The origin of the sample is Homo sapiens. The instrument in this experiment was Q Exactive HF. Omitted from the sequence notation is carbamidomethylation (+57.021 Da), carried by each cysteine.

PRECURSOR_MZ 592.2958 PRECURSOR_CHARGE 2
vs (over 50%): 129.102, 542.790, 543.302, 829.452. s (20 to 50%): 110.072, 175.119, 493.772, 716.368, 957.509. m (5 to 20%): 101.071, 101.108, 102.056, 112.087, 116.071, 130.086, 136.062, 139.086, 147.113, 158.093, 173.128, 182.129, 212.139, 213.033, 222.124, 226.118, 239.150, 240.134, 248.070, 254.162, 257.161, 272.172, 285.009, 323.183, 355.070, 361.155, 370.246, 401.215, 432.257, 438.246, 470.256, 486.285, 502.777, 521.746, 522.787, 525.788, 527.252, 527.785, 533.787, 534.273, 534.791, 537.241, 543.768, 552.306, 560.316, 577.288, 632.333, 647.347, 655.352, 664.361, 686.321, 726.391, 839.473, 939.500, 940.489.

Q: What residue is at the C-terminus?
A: R = arginine.

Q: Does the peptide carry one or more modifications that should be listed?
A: Yes. To be listed: phosphorylation on S4.

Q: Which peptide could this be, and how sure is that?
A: KQLS(ph)SQGTVR
Assignment confidence: 0.95
Other candidates: none

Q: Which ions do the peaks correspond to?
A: y8-H3PO4 (829.452), prec-H3PO4++ (543.302), y9-H3PO4 (957.509), y1 (175.119), y7-H3PO4 (716.368), b2-H2O (239.150), b2-NH3 (240.134), Imm-R-NH3 (112.087), y6 (647.347), y4 (432.257), Imm-Q (101.071), y1-NH3 (158.093), b2 (257.161), a1 (101.108), b4 (537.241), b3 (370.246), y5 (560.316)

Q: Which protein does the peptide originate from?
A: E3 ubiquitin-protein ligase makorin-2 (MKRN2, Q9H000), residues 362 to 371.

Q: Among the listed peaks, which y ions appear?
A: y1, y4, y5 and y6.